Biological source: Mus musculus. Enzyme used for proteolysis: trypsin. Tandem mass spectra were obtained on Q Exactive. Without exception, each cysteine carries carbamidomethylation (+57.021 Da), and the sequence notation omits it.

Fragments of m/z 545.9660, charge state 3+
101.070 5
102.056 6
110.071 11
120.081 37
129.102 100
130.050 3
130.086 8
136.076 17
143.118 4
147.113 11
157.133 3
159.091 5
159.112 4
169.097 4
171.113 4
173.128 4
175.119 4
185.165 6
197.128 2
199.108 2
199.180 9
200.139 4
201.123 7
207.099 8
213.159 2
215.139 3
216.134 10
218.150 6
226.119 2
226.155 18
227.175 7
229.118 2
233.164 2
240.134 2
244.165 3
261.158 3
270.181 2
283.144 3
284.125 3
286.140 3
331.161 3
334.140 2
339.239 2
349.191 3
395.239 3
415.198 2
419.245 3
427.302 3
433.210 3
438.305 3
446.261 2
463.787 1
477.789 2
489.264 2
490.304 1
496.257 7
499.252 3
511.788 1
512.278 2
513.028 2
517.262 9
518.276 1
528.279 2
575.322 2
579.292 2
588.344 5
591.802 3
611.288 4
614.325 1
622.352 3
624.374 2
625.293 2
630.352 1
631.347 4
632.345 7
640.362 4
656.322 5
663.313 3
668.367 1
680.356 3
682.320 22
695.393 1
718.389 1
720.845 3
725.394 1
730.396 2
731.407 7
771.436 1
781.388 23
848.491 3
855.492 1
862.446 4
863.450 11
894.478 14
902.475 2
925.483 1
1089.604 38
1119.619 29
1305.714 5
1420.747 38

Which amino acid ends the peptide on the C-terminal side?
K = lysine.

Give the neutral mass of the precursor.
Take the m/z, subtract 1.00728, multiply what remains by 3, and you get 1634.876 Da.

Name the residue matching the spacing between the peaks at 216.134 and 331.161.
Here the gap is 115.027, a match for aspartate (D) with its residue mass of 115.027.

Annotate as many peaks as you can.
147.113: y1 +K; 218.150: y2 +A; 349.191: y3 +M; 496.257: y4 +F; 611.288: y5 +D; 682.320: y6 +A; 781.388: y7 +V; 894.478: y8 +L; 511.788: y9++ +K; 1119.619: y10 +P; 1305.714: y12 +SV; 1420.747: y13 +D; 216.134: b2 +SK; 331.161: b3 +D; 517.262: b5 +SV; 855.492: b8 +PKL; 477.789: b9++ +V; 129.102: y1-H2O; 130.086: y1-NH3; 200.139: y2-H2O; 201.123: y2-NH3; 199.108: b2-NH3; 499.252: b5-H2O; 419.245: b8-H2O++; 489.264: a5; 286.140: int. VAD; 334.140: int. ADF; 339.239: int. PKL; 433.210: int. VADF; 438.305: int. VPKL; 624.374: int. PKLVAD; 120.081: imm(F)

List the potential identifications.
* SKDSVPKLVADFMAK 99%

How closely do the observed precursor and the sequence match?
Computed m/z 545.9640, giving +3.7 ppm error.